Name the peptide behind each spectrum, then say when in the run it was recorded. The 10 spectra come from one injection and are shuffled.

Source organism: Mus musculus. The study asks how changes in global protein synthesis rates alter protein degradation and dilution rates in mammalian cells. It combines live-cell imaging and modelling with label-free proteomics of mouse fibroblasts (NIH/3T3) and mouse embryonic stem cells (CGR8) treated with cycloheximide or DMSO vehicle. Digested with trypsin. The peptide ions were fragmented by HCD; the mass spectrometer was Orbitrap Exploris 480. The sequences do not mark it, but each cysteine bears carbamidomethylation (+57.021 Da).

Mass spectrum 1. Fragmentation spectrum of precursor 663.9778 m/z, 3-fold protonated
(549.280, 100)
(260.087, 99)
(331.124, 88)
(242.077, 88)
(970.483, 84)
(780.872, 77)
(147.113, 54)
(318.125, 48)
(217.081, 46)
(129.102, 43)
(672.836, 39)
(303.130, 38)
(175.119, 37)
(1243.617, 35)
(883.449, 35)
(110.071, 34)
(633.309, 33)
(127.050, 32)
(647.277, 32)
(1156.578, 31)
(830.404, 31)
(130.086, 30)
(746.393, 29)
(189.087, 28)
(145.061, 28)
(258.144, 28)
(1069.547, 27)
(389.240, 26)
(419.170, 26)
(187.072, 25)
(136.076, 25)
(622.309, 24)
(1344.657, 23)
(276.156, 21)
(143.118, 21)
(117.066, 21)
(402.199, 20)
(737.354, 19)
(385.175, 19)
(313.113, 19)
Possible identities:
  GSDAVSETSSVSHIEDLEK [high, 99%]
Ion assignments: imm. H (110.071), a2 (117.066), b2-H2O (127.050), y1-H2O (129.102), y1-NH3 (130.086), b2 (145.061), y1 (147.113), internal-DA (187.072), internal-TS (189.087), internal-SE (217.081), b3-H2O (242.077), y2-H2O (258.144), b3 (260.087), y2 (276.156), a4 (303.130), b4-H2O (313.113), b4 (331.124), y3 (389.240), y11++ (622.309), y5 (633.309), y12++ (672.836), y13++ (737.354), y6 (746.393), y14++ (780.872), y15++ (830.404), y7 (883.449), y8 (970.483), y9 (1069.547), y10 (1156.578), y11 (1243.617), y12 (1344.657)
Retention time: 79.6 min

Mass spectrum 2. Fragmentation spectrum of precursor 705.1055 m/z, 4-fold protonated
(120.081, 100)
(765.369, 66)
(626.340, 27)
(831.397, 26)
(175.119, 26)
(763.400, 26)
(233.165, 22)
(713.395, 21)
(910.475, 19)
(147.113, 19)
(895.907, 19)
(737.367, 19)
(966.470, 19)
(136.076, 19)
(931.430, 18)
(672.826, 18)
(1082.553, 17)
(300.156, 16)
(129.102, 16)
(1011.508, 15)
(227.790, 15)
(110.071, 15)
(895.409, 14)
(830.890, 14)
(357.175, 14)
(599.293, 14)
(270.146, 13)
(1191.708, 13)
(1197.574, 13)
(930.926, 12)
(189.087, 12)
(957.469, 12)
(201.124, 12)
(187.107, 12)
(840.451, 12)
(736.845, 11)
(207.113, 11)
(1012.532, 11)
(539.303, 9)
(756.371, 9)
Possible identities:
  STVSVLGELAAEMGGAFDATFHSHLNR [fairly high, 90%]
Ion assignments: imm. H (110.071), imm. F (120.081), y1 (175.119), internal-VS (187.107), b2 (189.087), internal-TV (201.124), b3-H2O (270.146), internal-LGE (300.156), b4-H2O (357.175), y4 (539.303), y10++ (599.293), y5 (626.340), y11++ (672.826), y13++ (736.845), y14-H2O++ (756.371), y6 (763.400), y14++ (765.369), y15++ (830.890), y15++ iso1 (831.397), y16++ (895.409), y16++ iso1 (895.907), y7 (910.475), y17++ (930.926), y17++ iso1 (931.430), y8 (1011.508), y9 (1082.553), y10 (1197.574)
Retention time: 133.4 min

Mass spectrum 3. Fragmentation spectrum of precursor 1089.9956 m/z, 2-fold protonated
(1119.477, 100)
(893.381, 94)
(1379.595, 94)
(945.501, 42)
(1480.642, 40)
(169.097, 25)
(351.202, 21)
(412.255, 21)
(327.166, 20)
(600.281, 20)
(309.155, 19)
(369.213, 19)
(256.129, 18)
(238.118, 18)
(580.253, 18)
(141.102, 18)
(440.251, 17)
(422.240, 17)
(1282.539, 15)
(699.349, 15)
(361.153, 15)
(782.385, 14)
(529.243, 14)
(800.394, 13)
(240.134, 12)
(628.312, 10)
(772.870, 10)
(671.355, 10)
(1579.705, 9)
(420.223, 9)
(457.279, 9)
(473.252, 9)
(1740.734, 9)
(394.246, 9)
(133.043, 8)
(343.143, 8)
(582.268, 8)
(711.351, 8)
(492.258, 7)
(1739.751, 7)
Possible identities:
  APASLCVTPYPEPSECSWK [high, 99%]
Ion assignments: imm. C(cam) (133.043), a2 (141.102), b2 (169.097), internal-PAS-H2O (238.118), b3 (240.134), internal-PAS (256.129), b4-H2O (309.155), b4 (327.166), internal-SLC-H2O (343.143), internal-SLC (361.153), internal-PASL (369.213), a5 (412.255), y3 (420.223), b5-H2O (422.240), b5 (440.251), internal-PASLC (529.243), y4 (580.253), b6-H2O (582.268), b6 (600.281), internal-PASLCV (628.312), a7 (671.355), b7 (699.349), b8-H2O (782.385), b8 (800.394), y7 (893.381), y9 (1119.477), y10 (1282.539), y11 (1379.595), y12 (1480.642), y13 (1579.705), y14 (1739.751)
Retention time: 99.2 min

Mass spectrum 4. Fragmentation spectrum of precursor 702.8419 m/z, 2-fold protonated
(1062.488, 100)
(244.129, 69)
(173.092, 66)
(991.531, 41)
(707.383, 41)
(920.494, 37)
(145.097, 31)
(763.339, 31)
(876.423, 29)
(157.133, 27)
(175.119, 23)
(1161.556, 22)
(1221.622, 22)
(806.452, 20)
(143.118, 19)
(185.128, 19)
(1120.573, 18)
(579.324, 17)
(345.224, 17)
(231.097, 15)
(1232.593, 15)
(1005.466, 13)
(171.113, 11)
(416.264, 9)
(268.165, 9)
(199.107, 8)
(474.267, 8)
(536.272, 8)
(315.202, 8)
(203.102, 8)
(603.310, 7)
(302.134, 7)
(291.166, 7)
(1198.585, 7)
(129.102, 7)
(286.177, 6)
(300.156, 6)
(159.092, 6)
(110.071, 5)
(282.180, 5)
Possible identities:
  TAAVGEICEEGLR [high, 99%]
Ion assignments: internal-AV-CO (143.118), a2 (145.097), internal-AV (171.113), b2 (173.092), y1 (175.119), b3 (244.129), internal-GEI (300.156), y3 (345.224), y4 (474.267), y5 (603.310), y6 (763.339), y7 (876.423), y8 (1005.466), y9 (1062.488), y10 (1161.556), y11 (1232.593)
Retention time: 76.1 min

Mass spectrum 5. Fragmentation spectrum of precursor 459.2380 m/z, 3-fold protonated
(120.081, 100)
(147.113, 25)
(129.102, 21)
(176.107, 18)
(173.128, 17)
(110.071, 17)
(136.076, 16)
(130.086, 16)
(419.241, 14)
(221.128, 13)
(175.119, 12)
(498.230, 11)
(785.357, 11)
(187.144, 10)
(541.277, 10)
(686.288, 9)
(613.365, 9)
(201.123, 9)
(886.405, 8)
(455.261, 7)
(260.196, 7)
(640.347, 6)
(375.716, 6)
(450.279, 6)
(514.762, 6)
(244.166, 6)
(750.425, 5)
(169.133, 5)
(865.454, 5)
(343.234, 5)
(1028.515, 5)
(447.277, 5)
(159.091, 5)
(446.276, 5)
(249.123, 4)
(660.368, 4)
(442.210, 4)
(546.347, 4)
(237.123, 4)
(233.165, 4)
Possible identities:
  FTVYDHGVNPVK [high, 99%]
Ion assignments: imm. H (110.071), imm. F (120.081), y1-H2O (129.102), y1-NH3 (130.086), imm. Y (136.076), y1 (147.113), internal-TV-CO (173.128), internal-TV (201.123), a2 (221.128), b2 (249.123), y3 (343.234), y7++ (375.716), y9++ (514.762), y6 (613.365), y7 (750.425), y8 (865.454), y9 (1028.515)
Retention time: 72.1 min

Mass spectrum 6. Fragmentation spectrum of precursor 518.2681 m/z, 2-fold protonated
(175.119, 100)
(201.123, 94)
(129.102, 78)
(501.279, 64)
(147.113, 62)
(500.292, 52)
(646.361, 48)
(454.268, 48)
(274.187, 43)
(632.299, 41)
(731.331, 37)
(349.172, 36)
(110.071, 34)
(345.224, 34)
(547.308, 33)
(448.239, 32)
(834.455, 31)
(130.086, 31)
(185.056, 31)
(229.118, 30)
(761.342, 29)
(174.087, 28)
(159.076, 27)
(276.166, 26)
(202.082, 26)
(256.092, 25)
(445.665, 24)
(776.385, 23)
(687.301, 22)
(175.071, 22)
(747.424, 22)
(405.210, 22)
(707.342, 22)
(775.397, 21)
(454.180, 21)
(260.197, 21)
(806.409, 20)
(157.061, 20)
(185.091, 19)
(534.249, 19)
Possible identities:
  NSSTVVVSDK [high, 99%]
Ion assignments: y1-H2O (129.102), y1-NH3 (130.086), y1 (147.113), a2 (174.087), b2-NH3 (185.056), b2 (202.082), y3 (349.172), y4 (448.239), y5 (547.308), y7 (747.424), y8 (834.455)
Retention time: 42.4 min

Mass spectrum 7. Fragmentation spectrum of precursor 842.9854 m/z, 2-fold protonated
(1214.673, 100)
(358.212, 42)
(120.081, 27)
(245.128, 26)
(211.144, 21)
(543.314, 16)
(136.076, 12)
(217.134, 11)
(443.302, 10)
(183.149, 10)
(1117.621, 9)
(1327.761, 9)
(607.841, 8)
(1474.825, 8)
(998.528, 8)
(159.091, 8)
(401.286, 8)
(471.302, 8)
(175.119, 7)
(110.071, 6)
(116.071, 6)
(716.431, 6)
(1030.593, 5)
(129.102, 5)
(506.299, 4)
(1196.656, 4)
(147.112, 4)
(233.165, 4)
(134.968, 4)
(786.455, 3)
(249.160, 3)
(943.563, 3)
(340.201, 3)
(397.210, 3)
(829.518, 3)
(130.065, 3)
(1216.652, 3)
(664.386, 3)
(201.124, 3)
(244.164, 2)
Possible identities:
  LPFLPSSNLSLDILR [high, 99%]
Ion assignments: imm. F (120.081), y1 (175.119), a2 (183.149), internal-LS (201.124), b2 (211.144), internal-PF-CO (217.134), internal-PF (245.128), b3-H2O (340.201), b3 (358.212), y3 (401.286), a4 (443.302), b4 (471.302), y11++ (607.841), y12++ (664.386), y6 (716.431), y14++ (786.455), y7 (829.518), y8 (943.563), y9 (1030.593), y10 (1117.621), y11-H2O (1196.656), y11 (1214.673), y12 (1327.761), y13 (1474.825)
Retention time: 129.4 min

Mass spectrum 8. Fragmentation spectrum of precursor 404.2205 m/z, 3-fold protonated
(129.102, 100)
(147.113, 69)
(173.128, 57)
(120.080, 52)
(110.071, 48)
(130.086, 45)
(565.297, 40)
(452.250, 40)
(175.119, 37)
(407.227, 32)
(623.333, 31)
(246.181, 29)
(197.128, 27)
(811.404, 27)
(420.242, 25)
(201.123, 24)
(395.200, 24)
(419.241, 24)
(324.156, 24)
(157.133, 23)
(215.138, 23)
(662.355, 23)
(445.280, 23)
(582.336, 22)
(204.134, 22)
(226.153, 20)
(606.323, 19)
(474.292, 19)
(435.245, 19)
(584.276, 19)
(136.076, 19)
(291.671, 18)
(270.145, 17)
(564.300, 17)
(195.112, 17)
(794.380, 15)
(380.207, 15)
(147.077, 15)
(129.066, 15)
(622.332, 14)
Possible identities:
  KPPEPGMEVVK [high, 99%]
Ion assignments: y1-H2O (129.102), y1-NH3 (130.086), y1 (147.113), y3++ (173.128), b2 (226.153), y2 (246.181), internal-PPE (324.156), y7++ (380.207), b4 (452.250), y4 (474.292), b6 (606.323), y6 (662.355)
Retention time: 57.9 min

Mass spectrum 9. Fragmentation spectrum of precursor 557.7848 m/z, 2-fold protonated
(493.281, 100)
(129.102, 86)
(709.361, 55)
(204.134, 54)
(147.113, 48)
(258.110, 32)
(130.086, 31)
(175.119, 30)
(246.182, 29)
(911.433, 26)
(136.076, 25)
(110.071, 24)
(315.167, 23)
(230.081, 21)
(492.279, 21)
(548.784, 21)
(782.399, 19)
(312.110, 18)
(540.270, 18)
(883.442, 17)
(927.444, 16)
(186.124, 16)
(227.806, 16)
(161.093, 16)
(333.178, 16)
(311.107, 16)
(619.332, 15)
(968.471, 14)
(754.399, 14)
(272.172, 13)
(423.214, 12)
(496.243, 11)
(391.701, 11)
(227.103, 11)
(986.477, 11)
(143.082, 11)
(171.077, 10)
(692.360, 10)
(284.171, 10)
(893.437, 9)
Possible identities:
  EHRPVYEGK [high, 99%]
Ion assignments: imm. H (110.071), y1-H2O (129.102), y1-NH3 (130.086), imm. Y (136.076), y1 (147.113), y2-H2O (186.124), y2 (204.134), y3-H2O (315.167), y3 (333.178), b6++ (391.701), b3 (423.214), y4 (496.243), prec-H2O++ (548.784), b5 (619.332), y6 (692.360), a6 (754.399), b6 (782.399), a7 (883.442), b7-H2O (893.437), b7 (911.433), b8 (968.471)
Retention time: 32.7 min

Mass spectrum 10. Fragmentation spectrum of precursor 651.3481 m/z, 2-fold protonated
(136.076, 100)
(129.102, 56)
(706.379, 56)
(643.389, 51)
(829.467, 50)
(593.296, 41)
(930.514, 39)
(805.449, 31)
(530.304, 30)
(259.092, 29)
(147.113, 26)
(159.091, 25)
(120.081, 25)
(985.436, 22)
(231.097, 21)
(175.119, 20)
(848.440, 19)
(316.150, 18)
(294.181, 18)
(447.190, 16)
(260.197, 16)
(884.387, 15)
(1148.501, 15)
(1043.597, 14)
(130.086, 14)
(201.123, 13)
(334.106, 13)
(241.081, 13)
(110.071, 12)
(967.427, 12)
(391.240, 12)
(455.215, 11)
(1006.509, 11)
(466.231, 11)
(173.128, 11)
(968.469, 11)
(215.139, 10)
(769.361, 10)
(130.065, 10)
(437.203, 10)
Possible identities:
  EELTWLQNLR [high, 99%]
Ion assignments: imm. W (159.091), y1 (175.119), a2 (231.097), b2-H2O (241.081), b2 (259.092), b4-H2O (455.215), y4 (530.304), y5 (643.389), y6 (829.467), y7 (930.514), y8 (1043.597)
Another precursor seems to contribute: KPGQGWDDTYVLSDMLK, charge 3, m/z 651.65; its peaks: y1 (147.113), y2 (260.197), y3 (391.240), y5 (593.296), y6 (706.379), b7 (769.361), y7 (805.449), b8 (884.387), b9 (985.436), b10 (1148.501)
Retention time: 114.0 min